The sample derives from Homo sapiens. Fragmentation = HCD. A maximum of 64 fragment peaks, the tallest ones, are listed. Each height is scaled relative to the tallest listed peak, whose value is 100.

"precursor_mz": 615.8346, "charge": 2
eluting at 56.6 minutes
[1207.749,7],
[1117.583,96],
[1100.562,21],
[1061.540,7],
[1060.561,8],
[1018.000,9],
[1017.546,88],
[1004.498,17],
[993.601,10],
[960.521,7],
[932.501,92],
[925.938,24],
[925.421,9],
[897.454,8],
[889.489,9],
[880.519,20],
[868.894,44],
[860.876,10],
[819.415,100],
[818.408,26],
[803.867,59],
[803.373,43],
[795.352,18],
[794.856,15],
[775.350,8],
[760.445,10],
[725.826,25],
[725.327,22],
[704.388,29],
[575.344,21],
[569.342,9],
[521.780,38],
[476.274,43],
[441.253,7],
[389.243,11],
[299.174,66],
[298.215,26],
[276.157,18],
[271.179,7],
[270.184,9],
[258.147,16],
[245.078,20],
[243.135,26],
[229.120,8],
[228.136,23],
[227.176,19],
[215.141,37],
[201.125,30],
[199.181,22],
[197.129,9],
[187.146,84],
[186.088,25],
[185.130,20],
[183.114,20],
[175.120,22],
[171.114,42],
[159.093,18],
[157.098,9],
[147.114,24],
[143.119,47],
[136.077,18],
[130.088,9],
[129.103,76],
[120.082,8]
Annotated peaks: y1-H2O = 129.103 | y1-NH3 = 130.088 | a2 = 143.119 | y1 = 147.114 | b2 = 171.114 | y2-H2O = 258.147 | a3 = 271.179 | y2 = 276.157 | b3 = 299.174 | y3 = 389.243 | y4 = 476.274 | y9-H2O++ = 521.780 | y5 = 575.344 | y6 = 704.388 | y7 = 819.415 | y8 = 932.501 | y9 = 1060.561 | y10-NH3 = 1100.562 | y10 = 1117.583
Possible sequences:
#1 IGQLDEVSLEK [99%]
PTMs: none; Calculated monoisotopic mass: 1229.6503 Da; Error: +3.5 ppm; Explained intensity: 44%; Backbone bonds with an ion: 10 of 10; Taxon: Homo sapiens